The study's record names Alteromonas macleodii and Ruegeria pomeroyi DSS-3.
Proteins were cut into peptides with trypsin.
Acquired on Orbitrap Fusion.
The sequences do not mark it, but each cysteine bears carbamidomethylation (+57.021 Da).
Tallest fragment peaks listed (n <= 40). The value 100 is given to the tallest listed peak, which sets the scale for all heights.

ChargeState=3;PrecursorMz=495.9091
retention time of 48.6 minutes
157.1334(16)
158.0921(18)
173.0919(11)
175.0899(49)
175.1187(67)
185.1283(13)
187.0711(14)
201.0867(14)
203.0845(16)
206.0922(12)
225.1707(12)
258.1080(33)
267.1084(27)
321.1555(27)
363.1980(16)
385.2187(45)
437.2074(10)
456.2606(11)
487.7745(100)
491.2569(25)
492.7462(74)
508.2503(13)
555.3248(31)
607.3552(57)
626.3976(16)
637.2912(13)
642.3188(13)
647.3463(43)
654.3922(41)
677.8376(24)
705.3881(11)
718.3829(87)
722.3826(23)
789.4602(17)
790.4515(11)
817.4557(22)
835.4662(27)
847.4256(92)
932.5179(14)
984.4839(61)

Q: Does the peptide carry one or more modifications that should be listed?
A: No, none.

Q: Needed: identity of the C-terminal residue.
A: That is arginine (R).

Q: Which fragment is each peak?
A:
ion	m/z
internal AI-CO	157.1334
y1-NH3+	158.0921
internal EA-CO	173.0919
a2+	175.0899
y1+	175.1187
internal AI	185.1283
internal AD	187.0711
internal EA	201.0867
b2+	203.0845
internal ADA	258.1080
internal HE	267.1084
y3+	363.1980
y4+	491.2569
y9++	492.7462
y12++	642.3188
y6+	647.3463
y13++	677.8376
y7+	718.3829
y8+	847.4256
y9+	984.4839

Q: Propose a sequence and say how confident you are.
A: MADAIHEAGVQTSR (firm)
Likely also present: RLDAVVYR/2 at m/z 496.29, with b3+ 385.2187, b5+ 555.3248, y5+ 607.3552, b6+ 654.3922, y6+ 722.3826, b7+ 817.4557, y7+ 835.4662